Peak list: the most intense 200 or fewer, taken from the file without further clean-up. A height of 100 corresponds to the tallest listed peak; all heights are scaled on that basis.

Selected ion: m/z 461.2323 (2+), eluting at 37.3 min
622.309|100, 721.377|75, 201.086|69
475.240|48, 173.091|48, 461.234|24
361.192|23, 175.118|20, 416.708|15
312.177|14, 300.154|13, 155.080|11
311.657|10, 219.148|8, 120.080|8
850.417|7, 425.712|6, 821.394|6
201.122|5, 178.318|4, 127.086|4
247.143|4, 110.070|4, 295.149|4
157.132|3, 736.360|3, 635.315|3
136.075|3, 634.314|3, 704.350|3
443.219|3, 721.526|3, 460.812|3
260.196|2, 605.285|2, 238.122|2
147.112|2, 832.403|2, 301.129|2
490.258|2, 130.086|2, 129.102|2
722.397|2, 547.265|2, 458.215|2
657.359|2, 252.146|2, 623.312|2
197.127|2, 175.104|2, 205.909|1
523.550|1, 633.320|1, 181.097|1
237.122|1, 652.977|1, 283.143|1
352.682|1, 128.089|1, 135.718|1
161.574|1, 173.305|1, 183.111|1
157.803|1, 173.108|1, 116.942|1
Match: AEVFYHR (0.99)
Mods: none
Chemical formula: C43H60N12O11
Error: -0.4 ppm
Explained intensity: 85%
Bonds covered: 6 of 6
Observed mass: 920.450 Da
Order not fixed by the main ion series: none
Peaks accounted for:
immonium H: 110.07
immonium F: 120.08
immonium Y: 136.08
a2: 173.09
y1: 175.12
b2: 201.09
internal VF-CO: 219.15
internal VF: 247.14
y2-NH3: 295.15
b3: 300.15
internal YH: 301.13
y4^2: 311.66
y2: 312.18
y5-NH3^2: 352.68
y5^2: 361.19
y6-H2O^2: 416.71
y6^2: 425.71
y3-NH3: 458.22
precursor^2: 461.23
y3: 475.24
internal VFYH: 547.27
y4-NH3: 605.29
y4: 622.31
y4+i: 623.31
y5-NH3: 704.35
y5: 721.38
y6-H2O: 832.40
y6: 850.42

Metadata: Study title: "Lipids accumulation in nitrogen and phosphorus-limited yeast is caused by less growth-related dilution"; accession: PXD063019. Organisms in this study: Yarrowia lipolytica and Rhodotorula toruloides. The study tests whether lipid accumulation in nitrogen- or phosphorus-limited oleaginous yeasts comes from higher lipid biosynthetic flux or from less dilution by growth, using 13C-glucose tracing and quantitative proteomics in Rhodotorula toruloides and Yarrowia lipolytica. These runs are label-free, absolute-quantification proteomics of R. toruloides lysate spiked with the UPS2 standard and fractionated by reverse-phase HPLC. Recorded for this sample: strain: IFO0880; material: cells; method: label-free data-dependent acquisition, Orbitrap Fusion Lumos. Cleaved with trypsin. Fragment ions were generated by HCD.